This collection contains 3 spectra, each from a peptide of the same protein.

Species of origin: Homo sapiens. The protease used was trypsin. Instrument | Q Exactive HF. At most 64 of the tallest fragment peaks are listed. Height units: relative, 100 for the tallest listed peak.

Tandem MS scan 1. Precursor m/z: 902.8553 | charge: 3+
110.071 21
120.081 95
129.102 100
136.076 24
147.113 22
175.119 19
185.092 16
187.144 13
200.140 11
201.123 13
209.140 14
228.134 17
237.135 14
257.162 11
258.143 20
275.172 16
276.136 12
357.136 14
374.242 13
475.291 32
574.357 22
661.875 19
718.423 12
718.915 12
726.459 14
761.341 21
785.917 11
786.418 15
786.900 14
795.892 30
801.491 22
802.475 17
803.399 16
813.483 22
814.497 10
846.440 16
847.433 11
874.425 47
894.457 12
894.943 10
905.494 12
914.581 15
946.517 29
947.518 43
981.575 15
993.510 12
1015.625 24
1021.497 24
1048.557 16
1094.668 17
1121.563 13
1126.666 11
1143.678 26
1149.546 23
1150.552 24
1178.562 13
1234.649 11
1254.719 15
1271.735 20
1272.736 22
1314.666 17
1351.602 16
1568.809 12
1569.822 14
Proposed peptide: KLKQEVSPALNNLQQTLNIVTVQK
Reliability: high, 99%
Other contenders: none found
Fragment ions:
129.102 → y1-H2O
147.113 → y1
257.162 → y2-H2O
258.143 → y2-NH3
275.172 → y2
374.242 → y3
475.291 → y4
574.357 → y5
661.875 → b12^2+
718.423 → b13^2+
726.459 → b6
801.491 → y7
813.483 → b7
914.581 → y8
981.575 → b9
1015.625 → y9
1094.668 → b10
1126.666 → y10-NH3
1143.678 → y10
1254.719 → y11-NH3
1271.735 → y11
1272.736 → y11 iso1

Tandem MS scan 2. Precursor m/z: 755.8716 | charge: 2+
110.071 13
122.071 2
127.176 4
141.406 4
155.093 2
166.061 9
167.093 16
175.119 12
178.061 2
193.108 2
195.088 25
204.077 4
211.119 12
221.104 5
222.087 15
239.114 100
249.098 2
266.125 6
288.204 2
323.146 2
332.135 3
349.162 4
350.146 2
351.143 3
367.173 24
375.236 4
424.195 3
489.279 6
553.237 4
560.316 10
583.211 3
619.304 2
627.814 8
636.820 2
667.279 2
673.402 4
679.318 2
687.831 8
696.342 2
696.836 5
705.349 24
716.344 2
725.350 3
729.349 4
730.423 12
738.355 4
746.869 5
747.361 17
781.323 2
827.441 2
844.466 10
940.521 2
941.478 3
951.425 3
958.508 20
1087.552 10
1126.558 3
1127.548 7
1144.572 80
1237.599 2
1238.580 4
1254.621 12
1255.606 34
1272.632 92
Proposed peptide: THQGENNGLANSIR
Reliability: high, 99%
Other contenders: none found
Fragment ions:
110.071 → immonium H
175.119 → y1
211.119 → a2
221.104 → b2-H2O
239.114 → b2
266.125 → int. HQ
288.204 → y2
323.146 → int. HQG
349.162 → b3-H2O
350.146 → b3-NH3
367.173 → b3
375.236 → y3
424.195 → b4
489.279 → y4
553.237 → b5
560.316 → y5
627.814 → y12-H2O^2+
636.820 → y12^2+
667.279 → b6
673.402 → y6
696.342 → y13-H2O^2+
696.836 → y13-NH3^2+
705.349 → y13^2+
730.423 → y7
746.869 → prec-H2O^2+
747.361 → prec-NH3^2+
781.323 → b7
827.441 → y8-NH3
844.466 → y8
941.478 → y9-NH3
951.425 → b9
958.508 → y9
1087.552 → y10
1126.558 → y11-H2O
1127.548 → y11-NH3
1144.572 → y11
1254.621 → y12-H2O
1255.606 → y12-NH3
1272.632 → y12

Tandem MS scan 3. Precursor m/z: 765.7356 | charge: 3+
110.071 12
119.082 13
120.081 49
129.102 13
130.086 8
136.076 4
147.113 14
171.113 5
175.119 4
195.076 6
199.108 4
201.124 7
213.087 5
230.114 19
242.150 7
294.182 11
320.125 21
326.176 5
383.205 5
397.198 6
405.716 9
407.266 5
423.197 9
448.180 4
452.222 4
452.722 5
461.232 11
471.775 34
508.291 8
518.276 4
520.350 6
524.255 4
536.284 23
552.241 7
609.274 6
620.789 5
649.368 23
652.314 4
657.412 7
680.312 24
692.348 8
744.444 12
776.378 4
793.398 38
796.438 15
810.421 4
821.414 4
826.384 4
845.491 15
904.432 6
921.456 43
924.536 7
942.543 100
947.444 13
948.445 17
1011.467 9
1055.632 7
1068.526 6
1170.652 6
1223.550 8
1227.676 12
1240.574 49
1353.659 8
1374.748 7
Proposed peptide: TQANHGALQFGDIPTSHLLFK
Reliability: high, 99%
Other contenders: none found
Fragment ions:
110.071 → immonium H
120.081 → immonium F
129.102 → y1-H2O
130.086 → y1-NH3
147.113 → y1
171.113 → int. PT-CO
199.108 → int. PT
213.087 → b2-NH3
230.114 → b2
242.150 → int. LQ
294.182 → y2
320.125 → int. FGD
397.198 → b8^2+
407.266 → y3
423.197 → int. PTSH
452.222 → b9-H2O^2+
452.722 → b9-NH3^2+
461.232 → b9^2+
471.775 → y8^2+
520.350 → y4
536.284 → int. PTSHL
609.274 → b6
620.789 → b12^2+
649.368 → int. PTSHLL
652.314 → a7
657.412 → y5
680.312 → b7
744.444 → y6
776.378 → b15^2+
793.398 → b8
845.491 → y7
904.432 → b9-NH3
921.456 → b9
924.536 → y8-H2O
942.543 → y8
1055.632 → y9
1068.526 → b10
1170.652 → y10
1223.550 → b12-NH3
1227.676 → y11
1240.574 → b12
1353.659 → b13
1374.748 → y12

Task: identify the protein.
Laminin subunit alpha-3 (LAMA3, Q16787).